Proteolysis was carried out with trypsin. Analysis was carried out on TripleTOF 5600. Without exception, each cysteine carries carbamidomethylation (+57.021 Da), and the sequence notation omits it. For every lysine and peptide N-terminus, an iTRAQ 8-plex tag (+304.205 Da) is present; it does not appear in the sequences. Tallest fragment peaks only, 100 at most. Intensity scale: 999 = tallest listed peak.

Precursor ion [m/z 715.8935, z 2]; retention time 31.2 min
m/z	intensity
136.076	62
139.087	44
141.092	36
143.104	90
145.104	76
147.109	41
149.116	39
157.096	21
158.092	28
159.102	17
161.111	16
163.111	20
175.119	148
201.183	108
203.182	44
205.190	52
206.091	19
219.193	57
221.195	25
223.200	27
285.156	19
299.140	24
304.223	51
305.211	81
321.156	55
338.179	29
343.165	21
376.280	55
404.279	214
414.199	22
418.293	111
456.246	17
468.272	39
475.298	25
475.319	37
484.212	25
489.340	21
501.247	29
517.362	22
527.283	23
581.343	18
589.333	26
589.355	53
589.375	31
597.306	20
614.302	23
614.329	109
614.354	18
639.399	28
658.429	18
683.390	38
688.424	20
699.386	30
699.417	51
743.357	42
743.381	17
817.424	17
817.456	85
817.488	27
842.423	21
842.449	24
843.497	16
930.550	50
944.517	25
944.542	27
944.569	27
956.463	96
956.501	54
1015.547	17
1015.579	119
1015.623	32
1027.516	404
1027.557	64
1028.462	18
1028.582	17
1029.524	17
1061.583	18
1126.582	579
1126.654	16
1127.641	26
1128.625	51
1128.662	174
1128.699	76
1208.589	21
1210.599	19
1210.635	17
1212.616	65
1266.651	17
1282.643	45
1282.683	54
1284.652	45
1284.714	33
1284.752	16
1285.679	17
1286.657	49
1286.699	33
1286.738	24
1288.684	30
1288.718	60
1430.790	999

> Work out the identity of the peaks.
mz,ion
175.119,y1
338.179,y2
501.247,y3
614.329,y4
743.381,y5
842.449,y6
956.501,y7
1027.516,y8
404.279,b1
475.319,b2
589.355,b3
688.424,b4
817.488,b5
930.550,b6
158.092,y1-NH3
321.156,y2-NH3
484.212,y3-NH3
597.306,y4-NH3
376.280,a1
1430.790,p
285.156,internal ANV
414.199,internal ANVE
456.246,internal NVEL
136.076,Imm-Y
305.211,tag ion

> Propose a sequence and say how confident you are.
VANVELYYR
Conf.: 0.99

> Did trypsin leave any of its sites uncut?
There are none.